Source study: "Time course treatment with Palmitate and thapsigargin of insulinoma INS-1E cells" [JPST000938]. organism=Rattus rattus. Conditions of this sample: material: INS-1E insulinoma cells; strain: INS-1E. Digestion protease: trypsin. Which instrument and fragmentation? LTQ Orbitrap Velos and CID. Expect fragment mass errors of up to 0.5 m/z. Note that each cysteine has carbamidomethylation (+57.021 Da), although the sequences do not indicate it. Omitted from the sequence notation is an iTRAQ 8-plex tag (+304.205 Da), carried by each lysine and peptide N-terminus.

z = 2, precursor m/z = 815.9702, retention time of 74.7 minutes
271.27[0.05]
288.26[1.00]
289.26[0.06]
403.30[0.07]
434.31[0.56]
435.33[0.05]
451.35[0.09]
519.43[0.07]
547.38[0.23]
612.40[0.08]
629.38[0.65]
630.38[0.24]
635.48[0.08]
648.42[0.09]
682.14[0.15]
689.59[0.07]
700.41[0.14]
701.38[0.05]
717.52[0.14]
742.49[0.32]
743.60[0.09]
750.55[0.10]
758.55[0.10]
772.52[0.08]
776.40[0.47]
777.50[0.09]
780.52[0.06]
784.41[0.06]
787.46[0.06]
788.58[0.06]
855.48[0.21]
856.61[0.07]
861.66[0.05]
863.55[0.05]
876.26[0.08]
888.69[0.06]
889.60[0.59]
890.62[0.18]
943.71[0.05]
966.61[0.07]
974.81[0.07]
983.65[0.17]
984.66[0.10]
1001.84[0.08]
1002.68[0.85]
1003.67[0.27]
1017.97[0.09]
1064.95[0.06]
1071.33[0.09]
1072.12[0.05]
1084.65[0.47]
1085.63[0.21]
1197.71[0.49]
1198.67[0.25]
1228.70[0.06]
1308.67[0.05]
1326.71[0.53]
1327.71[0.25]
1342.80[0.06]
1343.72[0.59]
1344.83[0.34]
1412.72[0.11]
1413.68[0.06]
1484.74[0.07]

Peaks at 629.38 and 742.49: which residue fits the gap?
The gap comes to 113.11. The residue that fits is leucine or isoleucine (L/I), residue mass 113.08.

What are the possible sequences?
EITQLLPEDLR (firm)

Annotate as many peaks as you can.
271.27 y(2)-NH3
288.26 y(2)
403.30 y(3)
434.31 b(1)
435.33 b(1) 13C
519.43 a(2)
547.38 b(2)
612.40 y(5)-NH3
629.38 y(5)
648.42 b(3)
742.49 y(6)
743.60 y(6) 13C
758.55 b(4)-H2O
776.40 b(4)
777.50 b(4) 13C
855.48 y(7)
856.61 y(7) 13C
861.66 a(5)
889.60 b(5)
890.62 b(5) 13C
966.61 y(8)-NH3
983.65 y(8)
1002.68 b(6)
1003.67 b(6) 13C
1084.65 y(9)
1085.63 y(9) 13C
1197.71 y(10)
1198.67 y(10) 13C
1228.70 b(8)
1326.71 b(9)-NH3
1327.71 b(9)-NH3 13C
1343.72 b(9)
1344.83 b(9) 13C

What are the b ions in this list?
b1, b2, b3, b4, b5, b6, b8 and b9.

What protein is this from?
5'-deoxynucleotidase HDDC2 (Hddc2, A0ABK0L4Q4, Rattus norvegicus), residues 103 to 113 (not unique: other genes encoding it, 1).